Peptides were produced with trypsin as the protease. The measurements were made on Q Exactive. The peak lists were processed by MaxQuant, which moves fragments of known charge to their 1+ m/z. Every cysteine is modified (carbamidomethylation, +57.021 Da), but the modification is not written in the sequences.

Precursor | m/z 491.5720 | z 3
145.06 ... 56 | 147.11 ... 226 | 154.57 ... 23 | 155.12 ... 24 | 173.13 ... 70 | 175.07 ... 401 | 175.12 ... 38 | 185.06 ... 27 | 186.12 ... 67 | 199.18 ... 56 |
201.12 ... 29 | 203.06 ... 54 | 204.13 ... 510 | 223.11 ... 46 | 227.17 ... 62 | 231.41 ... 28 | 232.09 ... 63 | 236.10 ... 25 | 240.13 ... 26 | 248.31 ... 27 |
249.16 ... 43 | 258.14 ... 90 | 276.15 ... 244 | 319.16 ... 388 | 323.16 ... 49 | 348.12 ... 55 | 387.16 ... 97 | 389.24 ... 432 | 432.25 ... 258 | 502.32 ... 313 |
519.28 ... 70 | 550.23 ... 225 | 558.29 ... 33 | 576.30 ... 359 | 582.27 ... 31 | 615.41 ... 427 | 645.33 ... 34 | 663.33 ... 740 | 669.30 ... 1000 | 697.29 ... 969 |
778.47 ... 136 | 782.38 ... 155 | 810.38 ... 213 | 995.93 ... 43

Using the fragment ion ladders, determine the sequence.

The neutral mass calculated from the precursor m/z 491.5720 and charge 3+ is 1471.694 Da.

Reading from the C-terminal end, the y series starts at water plus a proton (19.018):
y1 147.11: +128.09 = K
y2 204.13: +57.02 = G
y3 319.16: +115.03 = D
y5 519.28: +200.12 = possibly L/I + S, or T + V
y6 576.30: +57.02 = G
y7 663.33: +87.03 = S
How far from the last y ion to MH+? 809.37 = unidentified residues

b ions in order from the N-terminus, measured from a proton (1.007):
b(n) 387.16: +386.15 = unidentified residues
b(n) 550.23: +163.07 = Y
b(n) 697.29: +147.06 = F
b(n) 810.38: +113.09 = L/I

Together the steps give (386.15 Da)YFLSG(200.12 Da)DGK, with each open stretch written as its mass. Leu and Ile weigh the same, so both are written L.

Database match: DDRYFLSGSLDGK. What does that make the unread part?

386.15 = DDR (calculated 386.155)
200.12 = SL (calculated 200.116)
The peptide's calculated mass is 1471.694 Da.

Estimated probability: 0.99
Marked peaks: 147.11 = y1 | 204.13 = y2 | 319.16 = y3 | 519.28 = y5 | 576.30 = y6 | 663.33 = y7 | 387.16 = b3 | 550.23 = b4 | 697.29 = b5 | 810.38 = b6 | 186.12 = y2-H2O | 323.16 = y7-H2O++ | 203.06 = a2 | 669.30 = a5 | 782.38 = a6 | 145.06 = int(SG) | 173.13 = int(LS-CO) | 201.12 = int(LS) | 232.09 = int(SGS) | 240.13 = int(LSG-H2O) | 258.14 = int(LSG) | 582.27 = int(DRYF)